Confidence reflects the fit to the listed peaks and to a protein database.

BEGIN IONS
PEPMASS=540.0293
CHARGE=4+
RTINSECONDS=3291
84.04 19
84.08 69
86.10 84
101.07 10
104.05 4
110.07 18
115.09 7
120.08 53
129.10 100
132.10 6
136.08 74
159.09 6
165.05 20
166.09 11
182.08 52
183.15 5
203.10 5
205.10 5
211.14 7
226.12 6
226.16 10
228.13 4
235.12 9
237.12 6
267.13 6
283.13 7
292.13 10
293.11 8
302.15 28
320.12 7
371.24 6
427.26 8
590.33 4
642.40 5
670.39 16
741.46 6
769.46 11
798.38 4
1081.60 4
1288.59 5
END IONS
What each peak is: 205.10 y1, 302.15 y2, 320.12 int DGF, 84.04 immonium E-H2O, 84.08 immonium K-NH3, 86.10 immonium L/I, 104.05 immonium M, 110.07 immonium H, 120.08 immonium F, 136.08 immonium Y, 159.09 immonium W
Leading candidate: GKDGFIPKNYIEMKPHPW (toss-up)

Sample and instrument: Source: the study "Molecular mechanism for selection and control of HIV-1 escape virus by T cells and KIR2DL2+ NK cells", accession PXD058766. Species in the dataset: Homo sapiens and Human immunodeficiency virus 1. Conditions of this sample: strain: CD4.221-C*12:02; material: B lymphoblastoid cells; treatment: HIV-1 NL4-3 PolV472A infection; genotype: virus Pol V472A mutant; time: 3 days post infection; extract: HLA class I peptides (W6/32 immunoprecipitation); fraction: even fraction pool. Sample preparation did not include digestion with a protease. For these measurements the instrument was Q Exactive HF.